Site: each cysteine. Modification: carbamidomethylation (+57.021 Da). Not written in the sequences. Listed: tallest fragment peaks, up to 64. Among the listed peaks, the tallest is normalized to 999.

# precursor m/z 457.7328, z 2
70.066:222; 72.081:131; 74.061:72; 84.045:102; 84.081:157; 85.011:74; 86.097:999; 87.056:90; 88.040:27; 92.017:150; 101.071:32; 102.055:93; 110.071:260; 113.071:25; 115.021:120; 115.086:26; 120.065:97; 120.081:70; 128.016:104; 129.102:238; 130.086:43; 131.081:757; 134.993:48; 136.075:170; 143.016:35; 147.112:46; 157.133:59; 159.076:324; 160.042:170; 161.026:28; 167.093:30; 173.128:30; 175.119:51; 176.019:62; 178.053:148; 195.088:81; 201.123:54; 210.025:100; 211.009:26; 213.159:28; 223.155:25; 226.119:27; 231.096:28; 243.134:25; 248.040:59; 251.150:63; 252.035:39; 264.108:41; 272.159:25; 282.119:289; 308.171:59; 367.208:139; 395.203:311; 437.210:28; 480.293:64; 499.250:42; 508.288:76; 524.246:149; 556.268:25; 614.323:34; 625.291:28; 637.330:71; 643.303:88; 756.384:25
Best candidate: SALSGHLET, medium, 80%; or anything else, very low, 20%
Observed mass: 913.451 Da
Peaks accounted for:
| m/z | ion |
|---|---|
| 120.065 | y1 |
| 499.250 | y4 |
| 556.268 | y5 |
| 643.303 | y6 |
| 756.384 | y7 |
| 159.076 | b2 |
| 272.159 | b3 |
| 102.055 | y1-H2O |
| 231.096 | y2-H2O |
| 625.291 | y6-H2O |
| 131.081 | a2 |
| 264.108 | SGH-H2O internal |
| 282.119 | SGH internal |
| 308.171 | GHL internal |
| 395.203 | LSGH internal |
| 437.210 | GHLE internal |
| 74.061 | imm. T |
| 84.045 | imm. E-H2O |
| 86.097 | imm. L/I |
| 110.071 | imm. H |

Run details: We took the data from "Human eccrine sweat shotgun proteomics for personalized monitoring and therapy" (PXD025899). Sample from Homo sapiens. Experimental condition: material: eccrine sweat; clinical group: healthy. The digesting enzyme was trypsin. Spectrometer: Q Exactive Plus. These are deconvoluted peaks, so an ion of higher charge, the precursor included, can appear at its 1+ m/z.